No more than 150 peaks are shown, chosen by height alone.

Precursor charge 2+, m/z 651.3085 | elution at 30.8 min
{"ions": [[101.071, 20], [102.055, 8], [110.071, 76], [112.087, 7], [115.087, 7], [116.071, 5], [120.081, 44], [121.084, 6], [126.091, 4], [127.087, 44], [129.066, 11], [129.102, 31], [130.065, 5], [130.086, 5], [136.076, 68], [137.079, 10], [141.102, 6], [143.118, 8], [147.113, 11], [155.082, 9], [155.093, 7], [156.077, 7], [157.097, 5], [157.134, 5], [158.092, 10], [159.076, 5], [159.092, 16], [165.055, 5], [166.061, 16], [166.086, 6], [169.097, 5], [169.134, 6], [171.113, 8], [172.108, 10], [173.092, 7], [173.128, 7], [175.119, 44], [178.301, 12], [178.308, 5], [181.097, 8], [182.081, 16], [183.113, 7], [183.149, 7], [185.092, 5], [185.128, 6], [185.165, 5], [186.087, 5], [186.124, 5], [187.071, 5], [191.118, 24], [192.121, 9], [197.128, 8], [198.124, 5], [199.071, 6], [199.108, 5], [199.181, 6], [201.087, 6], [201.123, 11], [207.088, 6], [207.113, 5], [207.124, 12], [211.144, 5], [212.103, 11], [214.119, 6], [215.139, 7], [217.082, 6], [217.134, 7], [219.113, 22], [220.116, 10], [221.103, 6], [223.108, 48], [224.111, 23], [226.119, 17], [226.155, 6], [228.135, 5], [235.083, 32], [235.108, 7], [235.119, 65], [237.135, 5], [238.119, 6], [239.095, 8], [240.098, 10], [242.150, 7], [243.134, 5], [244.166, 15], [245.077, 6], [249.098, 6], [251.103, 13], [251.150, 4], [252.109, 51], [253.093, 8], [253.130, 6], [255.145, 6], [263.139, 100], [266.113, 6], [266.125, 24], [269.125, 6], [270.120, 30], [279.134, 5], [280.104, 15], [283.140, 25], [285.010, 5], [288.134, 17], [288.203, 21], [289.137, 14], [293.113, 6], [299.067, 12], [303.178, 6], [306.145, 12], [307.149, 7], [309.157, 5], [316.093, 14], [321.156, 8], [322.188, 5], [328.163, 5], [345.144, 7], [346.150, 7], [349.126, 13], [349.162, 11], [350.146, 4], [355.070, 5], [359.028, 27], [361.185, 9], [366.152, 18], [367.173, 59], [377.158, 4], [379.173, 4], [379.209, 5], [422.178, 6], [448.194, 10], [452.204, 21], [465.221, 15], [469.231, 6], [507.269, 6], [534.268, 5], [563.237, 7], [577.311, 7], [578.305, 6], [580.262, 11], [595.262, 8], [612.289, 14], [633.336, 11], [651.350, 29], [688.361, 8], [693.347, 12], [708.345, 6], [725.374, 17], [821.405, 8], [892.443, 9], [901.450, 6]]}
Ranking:
1. WQHQLQAM(ox)PF	more likely than not, 80%
Observed mass: 1300.602 Da
Matched peaks: 101.071 = immonium Q | 110.071 = immonium H | 120.081 = immonium F | 121.084 = immonium F iso1 | 159.092 = immonium W | 166.086 = y1 | 263.139 = y2 | 452.204 = b3 | 563.237 = b4-NH3 | 580.262 = b4 | 693.347 = b5 | 821.405 = b6 | 892.443 = b7

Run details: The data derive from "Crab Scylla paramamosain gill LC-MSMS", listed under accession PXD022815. The sample under study is from Scylla paramamosain. The protein sample was treated with trypsin for digestion. Acquisition: HCD on Orbitrap Fusion Lumos.